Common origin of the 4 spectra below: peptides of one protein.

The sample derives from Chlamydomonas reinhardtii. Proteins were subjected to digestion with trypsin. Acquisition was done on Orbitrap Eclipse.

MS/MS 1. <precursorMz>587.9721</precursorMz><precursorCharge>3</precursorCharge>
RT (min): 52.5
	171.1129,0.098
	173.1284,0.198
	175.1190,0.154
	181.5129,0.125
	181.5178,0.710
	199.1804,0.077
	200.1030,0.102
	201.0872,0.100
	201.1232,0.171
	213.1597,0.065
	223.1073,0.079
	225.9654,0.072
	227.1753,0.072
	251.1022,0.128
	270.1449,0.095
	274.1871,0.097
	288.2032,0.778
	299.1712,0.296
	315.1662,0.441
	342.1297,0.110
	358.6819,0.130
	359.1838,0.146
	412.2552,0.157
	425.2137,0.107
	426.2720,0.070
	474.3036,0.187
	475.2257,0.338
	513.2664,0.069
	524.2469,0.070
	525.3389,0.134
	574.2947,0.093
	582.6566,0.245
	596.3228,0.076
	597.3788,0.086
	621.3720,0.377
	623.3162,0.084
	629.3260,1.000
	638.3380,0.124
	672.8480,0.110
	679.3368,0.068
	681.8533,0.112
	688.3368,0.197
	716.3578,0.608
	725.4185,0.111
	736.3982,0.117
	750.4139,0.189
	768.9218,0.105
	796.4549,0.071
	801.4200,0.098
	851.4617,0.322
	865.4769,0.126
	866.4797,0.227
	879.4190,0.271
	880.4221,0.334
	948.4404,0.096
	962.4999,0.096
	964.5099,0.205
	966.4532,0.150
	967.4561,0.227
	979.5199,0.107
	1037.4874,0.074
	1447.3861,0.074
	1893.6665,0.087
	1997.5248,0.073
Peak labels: 175.1190 y1 +R, 288.2032 y2 +I, 629.3260 y5 +PED, 315.1662 y5^2+, 716.3578 y6 +S, 358.6819 y6^2+, 879.4190 y7 +Y, 966.4532 y8 +S, 1037.4874 y9 +A, 171.1129 b2 +VA, 299.1712 b3 +Q, 412.2552 b4 +L, 525.3389 b5 +L, 725.4185 b7 +AE, 796.4549 b8 +A, 948.4404 y8-18, 865.4769 b9-18, 199.1804 internal LL-28, 200.1030 internal AQ, 201.0872 internal AE, 223.1073 internal SY-28, 227.1753 internal LL, 251.1022 internal SY, 342.1297 internal PED, 426.2720 internal AQLL
Proposed sequence: VAQLLAEASYSPEDIR 99%

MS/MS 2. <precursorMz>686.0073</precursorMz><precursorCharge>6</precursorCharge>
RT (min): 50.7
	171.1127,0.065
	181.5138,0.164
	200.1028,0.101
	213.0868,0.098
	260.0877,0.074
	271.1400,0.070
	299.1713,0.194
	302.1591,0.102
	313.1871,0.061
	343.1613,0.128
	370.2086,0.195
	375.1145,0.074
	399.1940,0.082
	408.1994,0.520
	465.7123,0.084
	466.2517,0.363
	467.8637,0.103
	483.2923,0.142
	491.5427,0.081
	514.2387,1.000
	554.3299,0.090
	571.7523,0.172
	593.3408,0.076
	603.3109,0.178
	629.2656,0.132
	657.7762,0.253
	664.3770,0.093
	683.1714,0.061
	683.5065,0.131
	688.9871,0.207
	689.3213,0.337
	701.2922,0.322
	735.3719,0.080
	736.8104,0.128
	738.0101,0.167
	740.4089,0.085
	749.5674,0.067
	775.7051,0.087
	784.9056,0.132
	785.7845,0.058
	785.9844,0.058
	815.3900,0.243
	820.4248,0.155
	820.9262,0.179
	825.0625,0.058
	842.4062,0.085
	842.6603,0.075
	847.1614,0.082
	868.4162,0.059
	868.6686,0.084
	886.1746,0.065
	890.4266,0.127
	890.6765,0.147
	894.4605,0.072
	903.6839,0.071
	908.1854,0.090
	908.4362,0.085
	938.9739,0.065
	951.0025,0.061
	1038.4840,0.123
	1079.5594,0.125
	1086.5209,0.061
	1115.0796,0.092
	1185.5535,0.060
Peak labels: 466.2517 y4, 603.3109 y5 +H, 302.1591 y5^2+, 815.3900 y7 +PD, 408.1994 y7^2+, 465.7123 y8^2+ +D, 514.2387 y9^2+ +P, 343.1613 y9^3+, 571.7523 y10^2+ +D, 629.2656 y11^2+ +D, 657.7762 y12^2+ +G, 701.2922 y13^2+ +S, 467.8637 y13^3+, 736.8104 y14^2+ +A, 491.5427 y14^3+, 688.9871 y19^3+, 738.0101 y20^3+ +F, 775.7051 y21^3+ +L, 171.1127 b2 +VA, 299.1713 b3 +Q, 370.2086 b4 +A, 483.2923 b5 +L, 554.3299 b6 +A, 735.3719 b15^2+, 784.9056 b16^2+ +V, 820.4248 b17^2+ +A, 399.1940 y7-18^2+, 683.1714 parent-17^6+, 200.1028 internal AQ, 213.0868 internal DP, 260.0877 internal SGD, 271.1400 internal AQA, 313.1871 internal QAL, 375.1145 internal SGDD, 593.3408 internal PREPL, 664.3770 internal PREPLA, 689.3213 y19^3+ isotope, 820.9262 b17^2+ isotope
Proposed sequence: VAQALASSGFDTHALVAFLFPREPLASGDDPDPDHPGHR 99%

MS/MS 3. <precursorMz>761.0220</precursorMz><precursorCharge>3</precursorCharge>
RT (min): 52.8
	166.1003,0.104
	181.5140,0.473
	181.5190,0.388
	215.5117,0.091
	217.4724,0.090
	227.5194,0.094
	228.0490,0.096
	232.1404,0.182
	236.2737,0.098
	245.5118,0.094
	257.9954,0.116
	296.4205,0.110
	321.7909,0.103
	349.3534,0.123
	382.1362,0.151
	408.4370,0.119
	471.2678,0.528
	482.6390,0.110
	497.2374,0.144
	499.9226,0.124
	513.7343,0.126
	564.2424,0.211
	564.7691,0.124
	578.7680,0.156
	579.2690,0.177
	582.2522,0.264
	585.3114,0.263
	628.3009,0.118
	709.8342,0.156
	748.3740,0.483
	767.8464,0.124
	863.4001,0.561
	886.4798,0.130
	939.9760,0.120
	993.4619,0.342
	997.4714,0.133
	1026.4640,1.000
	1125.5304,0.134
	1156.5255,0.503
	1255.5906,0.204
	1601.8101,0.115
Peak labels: 232.1404 y2 +GR, 471.2678 y5 +PAA, 585.3114 y6 +N, 748.3740 y7 +Y, 863.4001 y8 +D, 1026.4640 y9 +Y, 513.7343 y9^2+, 1125.5304 y10 +V, 382.1362 b3 +DEH, 582.2522 b5 +SL, 993.4619 b10, 497.2374 b10^2+, 1156.5255 b11 +Y, 578.7680 b11^2+, 1255.5906 b12 +V, 628.3009 b12^2+, 709.8342 b13^2+ +Y, 564.2424 b5-18, 579.2690 b11^2+ isotope
Proposed sequence: DEHSLPISGGYVYDYNPAAGR 99%

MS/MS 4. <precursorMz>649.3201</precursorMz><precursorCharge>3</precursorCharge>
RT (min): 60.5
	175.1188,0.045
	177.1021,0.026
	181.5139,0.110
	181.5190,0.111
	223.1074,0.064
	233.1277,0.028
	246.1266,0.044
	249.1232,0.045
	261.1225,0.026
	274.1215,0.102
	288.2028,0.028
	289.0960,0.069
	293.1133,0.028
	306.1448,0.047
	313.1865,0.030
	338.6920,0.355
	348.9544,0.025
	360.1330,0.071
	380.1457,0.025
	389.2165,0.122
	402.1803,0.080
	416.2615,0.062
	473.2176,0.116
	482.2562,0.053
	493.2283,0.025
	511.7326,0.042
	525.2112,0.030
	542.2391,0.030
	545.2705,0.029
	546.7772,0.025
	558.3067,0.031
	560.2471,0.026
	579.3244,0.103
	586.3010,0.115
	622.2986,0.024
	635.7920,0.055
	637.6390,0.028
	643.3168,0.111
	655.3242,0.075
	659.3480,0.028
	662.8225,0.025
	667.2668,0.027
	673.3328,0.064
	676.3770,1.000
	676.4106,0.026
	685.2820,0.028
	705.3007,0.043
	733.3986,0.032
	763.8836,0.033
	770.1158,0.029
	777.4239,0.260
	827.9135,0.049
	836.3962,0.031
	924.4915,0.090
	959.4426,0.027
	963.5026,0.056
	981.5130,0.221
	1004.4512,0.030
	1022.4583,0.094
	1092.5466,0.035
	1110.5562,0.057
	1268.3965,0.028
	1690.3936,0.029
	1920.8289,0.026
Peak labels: 175.1188 y1 +R, 288.2028 y2 +I, 416.2615 y3 +Q, 579.3244 y4 +Y, 676.3770 y5 +P, 338.6920 y5^2+, 777.4239 y6 +T, 389.2165 y6^2+, 924.4915 y7 +F, 981.5130 y8 +G, 1110.5562 y9 +E, 274.1215 b2 +LC(cam), 402.1803 b3 +Q, 473.2176 b4 +A, 586.3010 b5 +L, 673.3328 b6 +S, 836.3962 b7 +Y, 1022.4583 b9 +EG, 659.3480 y5-17, 963.5026 y8-18, 482.2562 y8-18^2+, 1092.5466 y9-18, 546.7772 y9-18^2+, 763.8836 y13-18^2+, 827.9135 y14-18^2+, 655.3242 b6-18, 1004.4512 b9-18, 246.1266 a2, 558.3067 a5, 643.3168 parent-18^3+, 233.1277 internal PY-28, 249.1232 internal FT, 261.1225 internal PY, 289.0960 internal C(cam)Q, 293.1133 internal YE, 306.1448 internal GFT, 313.1865 internal QAL, 360.1330 internal C(cam)QA, 380.1457 internal SYE, 493.2283 internal LSYE
Proposed sequence: LC(cam)QALSYEGFTPYQIR 99%

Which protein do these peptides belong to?
Uncharacterized protein (CHLRE_04g228550v5, A0A2K3DUU5).